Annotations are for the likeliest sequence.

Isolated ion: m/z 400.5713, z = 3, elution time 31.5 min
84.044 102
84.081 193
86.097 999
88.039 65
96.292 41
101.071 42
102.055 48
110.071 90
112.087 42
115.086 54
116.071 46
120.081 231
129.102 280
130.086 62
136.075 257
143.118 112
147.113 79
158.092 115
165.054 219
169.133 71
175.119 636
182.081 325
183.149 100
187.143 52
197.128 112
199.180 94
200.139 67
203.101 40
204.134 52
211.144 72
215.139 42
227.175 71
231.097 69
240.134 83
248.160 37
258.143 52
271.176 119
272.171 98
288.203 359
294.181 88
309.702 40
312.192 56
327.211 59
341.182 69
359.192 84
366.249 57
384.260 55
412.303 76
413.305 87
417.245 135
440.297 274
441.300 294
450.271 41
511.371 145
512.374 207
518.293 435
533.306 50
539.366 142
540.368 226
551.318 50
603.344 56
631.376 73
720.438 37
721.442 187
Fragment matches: [(175.119, "y1 +R"), (288.203, "y2 +I"), (417.245, "y3 +E"), (518.293, "y4 +T"), (631.376, "y5 +I"), (258.143, "b2 +EK"), (158.092, "y1-NH3"), (271.176, "y2-NH3"), (240.134, "b2-H2O"), (450.271, "b4-H2O"), (551.318, "b5-H2O"), (102.055, "a1"), (294.181, "int(PLT-H2O)"), (312.192, "int(PLT)"), (84.044, "imm. E-H2O"), (84.081, "imm. K-NH3"), (86.097, "imm. L/I"), (112.087, "imm. R-NH3")]
Interpretation: EKPLTITEIR
ID confidence: 0.99
Mods: none
Share of listed intensity explained: 42%
Bonds covered: 6 of 9
Protein: Xanthine dehydrogenase iron-sulfur-binding subunit (xdhC, Q8X6C4)
Neutral mass: 1198.692 Da
Stretches of unproven order: E1-K2, P3-T5

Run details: Material from Escherichia coli was analysed. Protease for the digest: trypsin. Spectra from Q Exactive, fragmentation method HCD.